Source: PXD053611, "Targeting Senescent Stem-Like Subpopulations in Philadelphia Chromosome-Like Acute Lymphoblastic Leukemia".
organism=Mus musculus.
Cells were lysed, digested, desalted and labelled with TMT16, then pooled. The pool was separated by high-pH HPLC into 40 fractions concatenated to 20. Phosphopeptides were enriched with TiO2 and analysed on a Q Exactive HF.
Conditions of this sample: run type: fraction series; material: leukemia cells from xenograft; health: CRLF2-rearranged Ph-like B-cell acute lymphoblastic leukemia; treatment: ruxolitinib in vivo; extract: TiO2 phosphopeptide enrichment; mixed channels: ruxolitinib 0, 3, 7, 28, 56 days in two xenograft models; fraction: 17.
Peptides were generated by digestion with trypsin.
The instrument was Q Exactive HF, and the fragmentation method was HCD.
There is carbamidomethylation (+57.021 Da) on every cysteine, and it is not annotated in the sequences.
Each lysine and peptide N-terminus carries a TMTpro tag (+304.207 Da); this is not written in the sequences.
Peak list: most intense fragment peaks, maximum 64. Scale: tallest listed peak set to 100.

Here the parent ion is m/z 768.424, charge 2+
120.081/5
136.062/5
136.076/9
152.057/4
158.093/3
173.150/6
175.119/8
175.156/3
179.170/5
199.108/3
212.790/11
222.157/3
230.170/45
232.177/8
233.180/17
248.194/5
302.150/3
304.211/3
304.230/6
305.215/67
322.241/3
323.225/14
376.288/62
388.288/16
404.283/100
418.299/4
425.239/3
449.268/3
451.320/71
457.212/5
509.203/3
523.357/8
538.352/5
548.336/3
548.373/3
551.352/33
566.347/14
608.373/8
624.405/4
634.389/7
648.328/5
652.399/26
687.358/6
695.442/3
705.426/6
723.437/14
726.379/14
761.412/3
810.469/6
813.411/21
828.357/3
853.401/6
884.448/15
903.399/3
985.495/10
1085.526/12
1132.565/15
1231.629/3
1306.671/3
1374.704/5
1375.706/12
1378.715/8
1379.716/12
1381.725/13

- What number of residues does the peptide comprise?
  8 residues.

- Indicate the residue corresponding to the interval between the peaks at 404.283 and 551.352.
  It works out to 147.069, which fits phenylalanine (F) (residue mass 147.068).

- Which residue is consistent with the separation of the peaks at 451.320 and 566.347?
  Difference 115.027, in line with aspartate (D) (residue mass 115.027).

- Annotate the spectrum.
  y1 +K at 451.320, y2 +D at 566.347, y3 +C at 726.379, y4 +S at 813.411, y5 +A at 884.448, y6 +T at 985.495, y7 +F at 1132.565, b1 +V at 404.283, b2 +F at 551.352, b3 +T at 652.399, b4 +A at 723.437, b5 +S at 810.469, b7 +CD at 1085.526, y2-H2O at 548.336, b3-H2O at 634.389, b4-H2O at 705.426, a1 at 376.288, a2 at 523.357, a3 at 624.405, a4 at 695.442, imm. F at 120.081, tag ion at 305.215

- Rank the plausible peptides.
  VFTASCDK - very high